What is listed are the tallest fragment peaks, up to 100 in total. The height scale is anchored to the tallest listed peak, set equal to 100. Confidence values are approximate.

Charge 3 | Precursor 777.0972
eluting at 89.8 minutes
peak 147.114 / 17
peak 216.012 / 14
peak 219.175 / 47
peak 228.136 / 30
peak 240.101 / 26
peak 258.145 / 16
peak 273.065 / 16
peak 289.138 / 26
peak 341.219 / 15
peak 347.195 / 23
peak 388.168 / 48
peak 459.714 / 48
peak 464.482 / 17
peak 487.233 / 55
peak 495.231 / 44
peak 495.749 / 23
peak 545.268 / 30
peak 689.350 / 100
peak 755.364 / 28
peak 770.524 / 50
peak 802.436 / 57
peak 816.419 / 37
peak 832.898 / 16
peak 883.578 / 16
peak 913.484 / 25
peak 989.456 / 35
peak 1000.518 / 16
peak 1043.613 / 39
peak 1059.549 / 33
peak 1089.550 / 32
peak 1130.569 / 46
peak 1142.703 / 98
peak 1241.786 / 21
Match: [Carbamidomethyl]-C[Carbamidomethyl]VAVGPGGYAVVVC[Carbamidomethyl]IGQIVLLK
Estimated probability: 0.35
Runners-up: none
Interpreted peaks: 147.114: y1+ | 228.136: internal-AVG | 289.138: a2+ | 341.219: internal-QIV | 388.168: b3+ | 487.233: b4+ | 755.364: b8+ | 770.524: y7+ | 989.456: b10+ | 1043.613: y9+ | 1142.703: y10+ | 1241.786: y11+

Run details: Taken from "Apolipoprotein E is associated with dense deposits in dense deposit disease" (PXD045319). The sample comes from Homo sapiens. The study compares the glomerular proteome of two forms of C3 glomerulopathy, dense deposit disease and C3 glomerulonephritis, to explain why deposits appear dense only in dense deposit disease. Glomeruli were laser-microdissected from kidney biopsies of patient cases and controls and analysed by label-free LC-MS/MS. Recorded for this sample: material: laser-microdissected glomeruli (FFPE kidney biopsy); clinical group: C3 glomerulonephritis. Digestion protease: trypsin.